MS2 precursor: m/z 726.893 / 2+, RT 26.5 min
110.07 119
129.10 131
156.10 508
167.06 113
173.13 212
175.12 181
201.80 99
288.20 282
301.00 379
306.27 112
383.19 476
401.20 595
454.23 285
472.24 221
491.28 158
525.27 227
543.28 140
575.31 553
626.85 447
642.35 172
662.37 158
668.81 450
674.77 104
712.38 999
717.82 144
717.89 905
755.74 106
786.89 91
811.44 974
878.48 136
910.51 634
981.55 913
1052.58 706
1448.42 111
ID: EAK[+72.0211]AAVVHGTELR (very likely)
PTMs: lactylation on K3
Chemical formula: C62H105N19O21
Calculated monoisotopic mass: 1451.7732 Da
Matched intensity: 78%
Cleavages seen: 10 of 12
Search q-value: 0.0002
Peak annotations: immonium H (110.07), y1 (175.12), y2 (288.20), b3-H2O (383.19), b3 (401.20), b4-H2O (454.23), b4 (472.24), y9++ (491.28), b5-H2O (525.27), b5 (543.28), y5 (575.31), y11++ (626.85), b6 (642.35), y12++ (662.37), y6 (712.38), parent-H2O++ (717.89), y7 (811.44), b8 (878.48), y8 (910.51), y9 (981.55), y10 (1052.58)

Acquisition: Species: Frankliniella sp. BIOUG14947-G11. Conditions of this sample: material: whole insect; extract: anti-lactyllysine immunoaffinity enrichment. The peptides result from digestion with trypsin. Mass spectrometer: Q Exactive HF. Fragmentation method: HCD.